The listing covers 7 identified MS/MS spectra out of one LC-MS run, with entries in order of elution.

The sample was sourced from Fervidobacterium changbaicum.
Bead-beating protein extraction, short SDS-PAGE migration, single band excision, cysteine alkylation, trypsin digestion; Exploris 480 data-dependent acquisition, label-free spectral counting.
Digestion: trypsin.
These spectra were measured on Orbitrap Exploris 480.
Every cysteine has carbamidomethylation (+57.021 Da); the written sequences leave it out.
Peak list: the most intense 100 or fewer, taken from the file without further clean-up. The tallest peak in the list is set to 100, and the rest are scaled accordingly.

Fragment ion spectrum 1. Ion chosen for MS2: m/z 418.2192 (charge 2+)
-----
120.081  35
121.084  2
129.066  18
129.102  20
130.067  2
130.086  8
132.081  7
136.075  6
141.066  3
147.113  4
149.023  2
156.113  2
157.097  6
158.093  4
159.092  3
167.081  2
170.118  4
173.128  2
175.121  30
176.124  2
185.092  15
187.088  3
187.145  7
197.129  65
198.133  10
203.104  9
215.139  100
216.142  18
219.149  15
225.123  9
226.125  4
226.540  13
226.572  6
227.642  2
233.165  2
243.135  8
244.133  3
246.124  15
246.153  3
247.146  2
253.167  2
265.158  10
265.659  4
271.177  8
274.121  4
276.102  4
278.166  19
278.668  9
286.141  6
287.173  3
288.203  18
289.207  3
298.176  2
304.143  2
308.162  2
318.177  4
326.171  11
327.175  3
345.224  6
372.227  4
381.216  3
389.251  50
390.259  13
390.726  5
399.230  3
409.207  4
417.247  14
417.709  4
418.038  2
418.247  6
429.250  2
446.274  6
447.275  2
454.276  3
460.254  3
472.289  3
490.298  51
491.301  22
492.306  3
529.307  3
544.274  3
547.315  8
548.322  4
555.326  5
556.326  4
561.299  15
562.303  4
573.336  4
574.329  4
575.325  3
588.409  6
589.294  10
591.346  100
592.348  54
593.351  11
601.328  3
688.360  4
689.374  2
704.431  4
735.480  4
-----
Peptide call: FVEDVAR
P(correct): 90%
Mods: none | Theoretical neutral mass: 834.4236 Da | Protein: GTP cyclohydrolase FolE2 (folE2, A0ABX5QQ92)
Marked peaks: y1 = 175.121 | y2 = 246.153 | y3 = 345.224 | y4 = 460.254 | y5 = 589.294 | y6 = 688.360 | b2 = 247.146 | y1-NH3 = 158.093 | y5-H2O(2+) = 286.141 | a2 = 219.149 | parent-H2O(2+) = 409.207 | Imm-F = 120.081 | Imm-F isotope = 121.084 | y1 isotope = 176.124

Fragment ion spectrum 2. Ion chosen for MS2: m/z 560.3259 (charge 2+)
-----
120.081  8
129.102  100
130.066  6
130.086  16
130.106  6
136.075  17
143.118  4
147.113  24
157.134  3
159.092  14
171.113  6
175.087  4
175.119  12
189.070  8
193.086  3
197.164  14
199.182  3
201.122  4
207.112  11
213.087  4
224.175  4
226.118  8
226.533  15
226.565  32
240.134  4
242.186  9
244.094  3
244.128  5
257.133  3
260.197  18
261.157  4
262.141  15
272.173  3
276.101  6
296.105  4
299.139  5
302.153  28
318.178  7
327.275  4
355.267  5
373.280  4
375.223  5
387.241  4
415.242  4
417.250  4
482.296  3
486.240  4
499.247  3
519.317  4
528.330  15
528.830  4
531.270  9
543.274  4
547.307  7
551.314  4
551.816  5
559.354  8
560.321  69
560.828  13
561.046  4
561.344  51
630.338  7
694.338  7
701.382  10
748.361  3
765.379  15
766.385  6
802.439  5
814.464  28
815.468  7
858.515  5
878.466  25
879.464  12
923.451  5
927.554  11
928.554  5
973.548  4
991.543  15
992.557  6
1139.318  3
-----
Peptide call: KLLAM[+15.9949]TALDK
P(correct): 99%
Mods: oxidation on M5 | Theoretical neutral mass: 1118.6369 Da | Protein: Anti-sigma factor antagonist (CBS1_02450, A0ABX5QQH5)
Marked peaks: y1 = 147.113 | y2 = 262.141 | y3 = 375.223 | y5 = 547.307 | y6 = 694.338 | y7 = 765.379 | y8 = 878.466 | y9 = 991.543 | b2 = 242.186 | b3 = 355.267 | b8 = 858.515 | b9 = 973.548 | y1-H2O = 129.102 | y1-NH3 = 130.086 | y2-H2O = 244.128 | y7-CH4SO = 701.382 | y7-NH3 = 748.361 | y8-CH4SO = 814.464 | y9-CH4SO = 927.554 | b2-H2O = 224.175 | a3 = 327.275 | parent-H2O(2+) = 551.314 | parent-NH3(2+) = 551.816 | parent(2+) = 560.321 | y1-H2O isotope = 130.106 | parent(2+) isotope = 560.828 | y7 isotope = 766.385 | y8-CH4SO isotope = 815.468 | y8 isotope = 879.464 | y9-CH4SO isotope = 928.554

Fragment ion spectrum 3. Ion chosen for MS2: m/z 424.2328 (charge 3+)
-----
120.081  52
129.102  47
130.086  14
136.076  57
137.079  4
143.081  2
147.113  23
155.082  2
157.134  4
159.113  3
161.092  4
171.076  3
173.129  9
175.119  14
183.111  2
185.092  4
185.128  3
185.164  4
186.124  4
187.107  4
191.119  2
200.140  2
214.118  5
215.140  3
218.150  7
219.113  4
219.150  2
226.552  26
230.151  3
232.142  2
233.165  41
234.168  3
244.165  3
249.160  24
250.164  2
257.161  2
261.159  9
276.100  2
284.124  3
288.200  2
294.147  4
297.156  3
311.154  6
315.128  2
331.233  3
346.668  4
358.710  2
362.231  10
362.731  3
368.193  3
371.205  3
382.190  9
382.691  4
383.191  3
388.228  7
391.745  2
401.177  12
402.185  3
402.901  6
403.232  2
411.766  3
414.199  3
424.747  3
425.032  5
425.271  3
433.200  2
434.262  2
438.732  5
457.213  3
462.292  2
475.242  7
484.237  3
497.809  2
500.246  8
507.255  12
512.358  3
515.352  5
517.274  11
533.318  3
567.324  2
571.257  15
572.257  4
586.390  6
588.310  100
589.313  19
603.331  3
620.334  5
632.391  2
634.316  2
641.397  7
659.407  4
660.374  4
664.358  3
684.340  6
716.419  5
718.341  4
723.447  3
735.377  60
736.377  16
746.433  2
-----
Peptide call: M[+15.9949]EATVHAALLAK
P(correct): 90%
Mods: oxidation on M1 | Theoretical neutral mass: 1269.6751 Da | Protein: Phosphate butyryltransferase (CBS1_01035, A0ABX5QPS2)
Marked peaks: y1 = 147.113 | y2 = 218.150 | y3 = 331.233 | y5 = 515.352 | y6 = 586.390 | y7 = 723.447 | y7(2+) = 362.231 | y8(2+) = 411.766 | y9(2+) = 462.292 | y10(2+) = 497.809 | y1-H2O = 129.102 | y1-NH3 = 130.086 | y2-H2O = 200.140 | b3-CH4SO = 284.124 | b5-CH4SO = 484.237 | parent-CH4SO(3+) = 402.901 | y2 isotope = 219.150 | y7(2+) isotope = 362.731 | parent-CH4SO(3+) isotope = 403.232

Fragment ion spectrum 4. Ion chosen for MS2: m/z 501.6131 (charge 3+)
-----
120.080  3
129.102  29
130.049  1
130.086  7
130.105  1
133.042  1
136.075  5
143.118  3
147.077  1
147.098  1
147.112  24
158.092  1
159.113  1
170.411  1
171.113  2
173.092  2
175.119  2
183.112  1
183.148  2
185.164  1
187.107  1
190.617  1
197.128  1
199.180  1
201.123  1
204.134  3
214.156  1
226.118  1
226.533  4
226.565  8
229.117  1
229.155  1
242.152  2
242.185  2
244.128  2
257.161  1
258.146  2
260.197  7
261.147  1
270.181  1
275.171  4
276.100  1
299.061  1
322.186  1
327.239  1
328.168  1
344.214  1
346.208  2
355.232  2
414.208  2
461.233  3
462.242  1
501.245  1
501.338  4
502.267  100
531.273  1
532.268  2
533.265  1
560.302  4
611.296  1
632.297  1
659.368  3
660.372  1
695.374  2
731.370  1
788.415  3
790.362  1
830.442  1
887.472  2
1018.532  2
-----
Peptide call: LKDKMVEVVDAAGK
P(correct): 99%
Mods: none | Theoretical neutral mass: 1501.8174 Da | Protein: Amidohydrolase (CBS1_09760, A0ABX5QU55)
Marked peaks: y1 = 147.112 | y2 = 204.134 | y3 = 275.171 | y4 = 346.208 | y5 = 461.233 | y6 = 560.302 | y7 = 659.368 | y8 = 788.415 | y9 = 887.472 | y10 = 1018.532 | y13(2+) = 695.374 | b2 = 242.185 | y1-H2O = 129.102 | y1-NH3 = 130.086 | y2-NH3 = 187.107 | y3-H2O = 257.161 | y3-NH3 = 258.146 | y1-H2O isotope = 130.105 | y7 isotope = 660.372

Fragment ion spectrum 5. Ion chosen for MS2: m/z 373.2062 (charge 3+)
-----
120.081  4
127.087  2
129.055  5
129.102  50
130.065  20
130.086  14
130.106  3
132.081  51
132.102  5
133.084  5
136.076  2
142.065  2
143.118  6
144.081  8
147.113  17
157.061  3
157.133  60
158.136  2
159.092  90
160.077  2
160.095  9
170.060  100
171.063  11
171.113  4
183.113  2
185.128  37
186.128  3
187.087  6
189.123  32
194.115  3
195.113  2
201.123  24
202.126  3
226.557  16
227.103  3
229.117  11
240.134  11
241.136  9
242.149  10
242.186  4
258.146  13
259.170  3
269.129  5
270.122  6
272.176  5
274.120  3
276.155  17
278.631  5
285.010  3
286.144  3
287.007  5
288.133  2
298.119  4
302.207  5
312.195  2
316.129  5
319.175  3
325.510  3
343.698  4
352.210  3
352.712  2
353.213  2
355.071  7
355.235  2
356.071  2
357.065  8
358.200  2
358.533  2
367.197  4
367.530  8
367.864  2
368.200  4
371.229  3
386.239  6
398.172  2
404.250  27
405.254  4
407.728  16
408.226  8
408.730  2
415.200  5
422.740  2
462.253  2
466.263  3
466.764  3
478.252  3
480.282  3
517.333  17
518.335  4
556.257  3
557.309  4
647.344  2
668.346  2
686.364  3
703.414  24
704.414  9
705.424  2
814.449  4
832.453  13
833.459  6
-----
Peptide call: WVEWIKEK
P(correct): 99%
Mods: none | Theoretical neutral mass: 1116.5968 Da | Protein: Peroxiredoxin (CBS1_06530, A0AAE5XBZ0)
Marked peaks: y1 = 147.113 | y2 = 276.155 | y3 = 404.250 | y4 = 517.333 | y4(2+) = 259.170 | y5 = 703.414 | y5(2+) = 352.210 | y6 = 832.453 | y7(2+) = 466.263 | b3 = 415.200 | y1-H2O = 129.102 | y1-NH3 = 130.086 | y2-H2O = 258.146 | y2-NH3(2+) = 130.065 | y3-H2O = 386.239 | y3-NH3(2+) = 194.115 | y5-NH3(2+) = 343.698 | y6-H2O = 814.449 | y6-H2O(2+) = 407.728 | parent-H2O(3+) = 367.197 | parent-NH3(3+) = 367.530 | internal-IKE = 371.229 | internal-EWIK = 557.309 | Imm-W = 159.092 | y1-H2O isotope = 130.106 | Imm-W isotope = 160.095 | y5(2+) isotope = 352.712 | y5(2+) 2nd isotope = 353.213 | parent-NH3(3+) isotope = 367.864 | y3 isotope = 405.254 | y6-H2O(2+) isotope = 408.226 | y6-H2O(2+) 2nd isotope = 408.730 | y7(2+) isotope = 466.764 | y4 isotope = 518.335 | y5 isotope = 704.414 | y6 isotope = 833.459

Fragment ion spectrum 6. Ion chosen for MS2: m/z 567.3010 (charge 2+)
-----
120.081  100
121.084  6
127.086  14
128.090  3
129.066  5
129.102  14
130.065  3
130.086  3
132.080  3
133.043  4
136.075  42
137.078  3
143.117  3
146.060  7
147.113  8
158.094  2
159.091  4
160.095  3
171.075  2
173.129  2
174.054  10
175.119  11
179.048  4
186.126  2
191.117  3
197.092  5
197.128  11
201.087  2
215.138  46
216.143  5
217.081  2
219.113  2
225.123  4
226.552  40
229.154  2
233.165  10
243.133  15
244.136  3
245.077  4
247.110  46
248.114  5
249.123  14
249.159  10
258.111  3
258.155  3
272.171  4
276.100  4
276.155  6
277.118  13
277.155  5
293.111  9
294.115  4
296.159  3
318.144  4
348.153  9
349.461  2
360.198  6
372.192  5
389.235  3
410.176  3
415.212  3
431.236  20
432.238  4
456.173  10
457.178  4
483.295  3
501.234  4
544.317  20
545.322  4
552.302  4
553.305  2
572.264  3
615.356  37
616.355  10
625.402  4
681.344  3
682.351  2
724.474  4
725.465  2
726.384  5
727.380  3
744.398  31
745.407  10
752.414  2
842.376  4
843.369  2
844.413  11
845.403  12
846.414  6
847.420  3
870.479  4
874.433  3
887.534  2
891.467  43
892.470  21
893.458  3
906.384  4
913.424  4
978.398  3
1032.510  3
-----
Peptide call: EIFEALANAR
P(correct): 99%
Mods: none | Theoretical neutral mass: 1132.5877 Da | Protein: LemA family protein (CBS1_07405, A0ABX5QT29)
Marked peaks: y1 = 175.119 | y3 = 360.198 | y4 = 431.236 | y5 = 544.317 | y6 = 615.356 | y7 = 744.398 | y8 = 891.467 | b2 = 243.133 | y1-NH3 = 158.094 | y7-H2O = 726.384 | y8-NH3 = 874.433 | b2-H2O = 225.123 | b3-H2O = 372.192 | b4-H2O = 501.234 | b5-H2O = 572.264 | a2 = 215.138 | internal-EA = 201.087 | internal-FE-CO = 249.123 | internal-FE = 277.118 | internal-FEA = 348.153 | Imm-F = 120.081 | Imm-F isotope = 121.084 | a2 isotope = 216.143 | b2 isotope = 244.136 | y4 isotope = 432.238 | y5 isotope = 545.322 | y6 isotope = 616.355 | y7 isotope = 745.407 | y8 isotope = 892.470

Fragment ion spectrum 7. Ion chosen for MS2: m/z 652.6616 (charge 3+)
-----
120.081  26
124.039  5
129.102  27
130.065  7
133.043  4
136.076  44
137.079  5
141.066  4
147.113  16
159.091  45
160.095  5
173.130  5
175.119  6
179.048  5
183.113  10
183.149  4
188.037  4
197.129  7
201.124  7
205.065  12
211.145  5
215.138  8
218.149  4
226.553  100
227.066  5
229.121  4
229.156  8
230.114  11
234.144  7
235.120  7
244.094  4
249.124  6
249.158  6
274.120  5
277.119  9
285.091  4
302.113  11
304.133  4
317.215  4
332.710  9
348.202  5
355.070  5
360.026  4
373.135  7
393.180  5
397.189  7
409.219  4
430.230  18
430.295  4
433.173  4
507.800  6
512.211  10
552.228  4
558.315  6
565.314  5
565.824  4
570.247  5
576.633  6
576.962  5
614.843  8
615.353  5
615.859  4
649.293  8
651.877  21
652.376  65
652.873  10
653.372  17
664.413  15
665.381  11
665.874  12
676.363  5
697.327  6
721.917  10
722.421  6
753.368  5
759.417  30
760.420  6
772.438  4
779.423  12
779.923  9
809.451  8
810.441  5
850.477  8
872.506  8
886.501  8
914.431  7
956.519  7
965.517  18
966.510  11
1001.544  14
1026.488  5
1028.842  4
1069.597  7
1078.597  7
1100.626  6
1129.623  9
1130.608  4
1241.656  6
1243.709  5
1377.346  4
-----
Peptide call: QDEITQYLDGEPHIVAK
P(correct): 99%
Mods: none | Theoretical neutral mass: 1954.9636 Da | Protein: Diguanylate cyclase (CBS1_03215, A0ABX5QQU9)
Marked peaks: y1 = 147.113 | y2 = 218.149 | y3 = 317.215 | y4 = 430.295 | y6 = 664.413 | y6(2+) = 332.710 | y8 = 850.477 | y9 = 965.517 | y10 = 1078.597 | y11 = 1241.656 | b2 = 244.094 | b3 = 373.135 | y1-H2O = 129.102 | y2-NH3 = 201.124 | y12-H2O(2+) = 676.363 | b2-NH3 = 227.066 | b5-NH3 = 570.247 | b6-H2O = 697.327 | internal-PHI = 348.202 | internal-TQY = 393.180 | Imm-Y = 136.076 | Imm-Y isotope = 137.079
Probable second peptide in the scan: GM[+15.9949]VELPMGVTVR [z=2] - y1 = 175.119 | b2 = 205.065 | b3 = 304.133 | b4 = 433.173 | y7 = 759.417 | y8 = 872.506 | y9 = 1001.544